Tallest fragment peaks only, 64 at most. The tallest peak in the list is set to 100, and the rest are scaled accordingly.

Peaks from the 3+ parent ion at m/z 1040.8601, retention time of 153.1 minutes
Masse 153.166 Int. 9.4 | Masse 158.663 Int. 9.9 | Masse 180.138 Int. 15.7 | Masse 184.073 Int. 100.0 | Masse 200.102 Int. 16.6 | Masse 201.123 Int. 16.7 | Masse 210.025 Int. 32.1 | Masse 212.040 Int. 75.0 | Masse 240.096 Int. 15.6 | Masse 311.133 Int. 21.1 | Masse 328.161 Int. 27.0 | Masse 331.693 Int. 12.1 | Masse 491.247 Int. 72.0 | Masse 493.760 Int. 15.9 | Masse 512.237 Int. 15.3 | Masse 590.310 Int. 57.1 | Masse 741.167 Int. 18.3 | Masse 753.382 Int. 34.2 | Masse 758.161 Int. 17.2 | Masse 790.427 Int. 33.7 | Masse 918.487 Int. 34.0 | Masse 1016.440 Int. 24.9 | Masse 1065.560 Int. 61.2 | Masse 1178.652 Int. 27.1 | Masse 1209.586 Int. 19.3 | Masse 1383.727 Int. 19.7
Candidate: QAQFKPLADDLQAQMEQLFQTVVDQTK [90%]
Mass error: -0.4 ppm; Explained intensity: 48%; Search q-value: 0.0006; Organism: Salmo salar; Neutral mass: 3119.558 Da; Peptide ends: one end was not made by the enzyme; Order taken from the database: Q1-A2, F4-Q17, T21-V22, D24-K27
Assigned peaks:
b(2): 200.102
internal TV: 201.123
b(3)-NH3: 311.133
b(3): 328.161
y(4): 491.247
internal PLADD: 512.237
y(5): 590.310
y(7): 790.427
y(8): 918.487
y(9): 1065.560
y(10): 1178.652

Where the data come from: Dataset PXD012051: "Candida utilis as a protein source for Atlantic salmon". The sample was obtained from Salmo salar. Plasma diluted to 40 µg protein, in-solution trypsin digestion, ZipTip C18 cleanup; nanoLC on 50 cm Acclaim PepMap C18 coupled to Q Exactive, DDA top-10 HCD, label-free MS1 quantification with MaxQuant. Conditions of this sample: material: blood plasma. Proteins were cut into peptides with trypsin. The instrument used was Q Exactive.